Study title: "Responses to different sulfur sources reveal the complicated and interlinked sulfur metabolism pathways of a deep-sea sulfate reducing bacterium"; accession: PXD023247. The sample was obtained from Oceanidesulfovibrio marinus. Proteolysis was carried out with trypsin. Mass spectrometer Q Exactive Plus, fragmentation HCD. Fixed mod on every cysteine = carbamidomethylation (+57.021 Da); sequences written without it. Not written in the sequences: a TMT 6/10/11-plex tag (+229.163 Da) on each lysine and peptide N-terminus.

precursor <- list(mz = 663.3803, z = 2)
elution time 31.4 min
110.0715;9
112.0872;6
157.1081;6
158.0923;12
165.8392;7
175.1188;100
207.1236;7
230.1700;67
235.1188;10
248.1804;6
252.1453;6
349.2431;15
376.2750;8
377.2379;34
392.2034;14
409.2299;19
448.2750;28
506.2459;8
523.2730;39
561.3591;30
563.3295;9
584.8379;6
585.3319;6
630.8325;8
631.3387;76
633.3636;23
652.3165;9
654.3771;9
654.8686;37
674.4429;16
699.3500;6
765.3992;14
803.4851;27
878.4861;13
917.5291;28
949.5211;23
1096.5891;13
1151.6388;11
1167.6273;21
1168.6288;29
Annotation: y1 = 175.1188, y3 = 409.2299, y4 = 523.2730, y5 = 652.3165, y6 = 765.3992, y7 = 878.4861, y8 = 949.5211, b1 = 377.2379, b2 = 448.2750, b3 = 561.3591, b4 = 674.4429, b5 = 803.4851, b6 = 917.5291, b8 = 1151.6388, y1-H2O = 157.1081, y1-NH3 = 158.0923, y3-NH3 = 392.2034, y4-NH3 = 506.2459, a1 = 349.2431, parent-H2O^2 = 654.3771, parent-NH3^2 = 654.8686, PH-CO internal = 207.1236, PH internal = 235.1188, immonium H = 110.0715, immonium R-NH3 = 112.0872, intact tag = 230.1700
Call: FALIENPHR
Confidence: very strong
PTMs: only the fixed ones
Chemical formula: C58[13C]4H97N16[15N]O15
Mass error: +0.4 ppm
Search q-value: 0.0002
Species: Oceanidesulfovibrio marinus
Precursor neutral mass: 1324.746 Da
Residues the ladder does not order: P7-H8